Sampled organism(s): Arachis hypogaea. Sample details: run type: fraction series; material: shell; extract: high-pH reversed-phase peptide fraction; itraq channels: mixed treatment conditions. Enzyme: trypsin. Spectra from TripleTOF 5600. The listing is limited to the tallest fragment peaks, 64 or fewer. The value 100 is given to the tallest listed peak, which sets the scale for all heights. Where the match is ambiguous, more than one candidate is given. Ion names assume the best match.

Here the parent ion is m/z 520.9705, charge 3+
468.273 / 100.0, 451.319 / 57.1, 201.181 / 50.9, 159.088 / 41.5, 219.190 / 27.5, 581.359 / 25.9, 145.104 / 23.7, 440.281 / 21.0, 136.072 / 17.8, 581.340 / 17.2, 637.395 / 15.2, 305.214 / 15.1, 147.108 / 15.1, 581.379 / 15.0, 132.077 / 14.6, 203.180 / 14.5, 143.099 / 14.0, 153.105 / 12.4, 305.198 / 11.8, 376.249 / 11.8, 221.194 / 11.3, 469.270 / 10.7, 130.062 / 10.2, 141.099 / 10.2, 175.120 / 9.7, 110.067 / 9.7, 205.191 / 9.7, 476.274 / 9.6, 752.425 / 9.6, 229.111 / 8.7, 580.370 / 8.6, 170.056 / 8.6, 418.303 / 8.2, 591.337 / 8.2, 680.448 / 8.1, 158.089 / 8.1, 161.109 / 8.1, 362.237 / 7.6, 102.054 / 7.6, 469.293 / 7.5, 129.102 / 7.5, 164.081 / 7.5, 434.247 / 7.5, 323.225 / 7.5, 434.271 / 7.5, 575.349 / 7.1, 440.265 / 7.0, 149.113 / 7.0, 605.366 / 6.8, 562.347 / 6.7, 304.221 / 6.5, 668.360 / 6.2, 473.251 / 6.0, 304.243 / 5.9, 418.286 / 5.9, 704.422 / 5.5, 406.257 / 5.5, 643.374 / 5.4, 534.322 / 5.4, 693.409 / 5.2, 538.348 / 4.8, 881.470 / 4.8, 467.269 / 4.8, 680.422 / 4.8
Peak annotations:
- b1, 468.273
- y1, 451.319
- b2, 581.359
- a1, 440.281
- y2, 637.395
- tag ion, 305.214
- y3, 752.425
- Imm-E, 102.054
- y4, 881.470
- b3, 680.422
Proposed peptide: (+304.21)-YIVEDWK(+304.21) (confidence 99%)
Modifications: an iTRAQ 8-plex tag on the N-terminus and an iTRAQ 8-plex tag on K7; Formula: C60[13C]14H113N15[15N]2O19; Calculated monoisotopic mass: 1559.8809 Da; Mass error: +5.6 ppm; Matched intensity: 31%; Bonds covered: 6 of 6; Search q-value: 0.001; Residues whose order the peaks leave open: none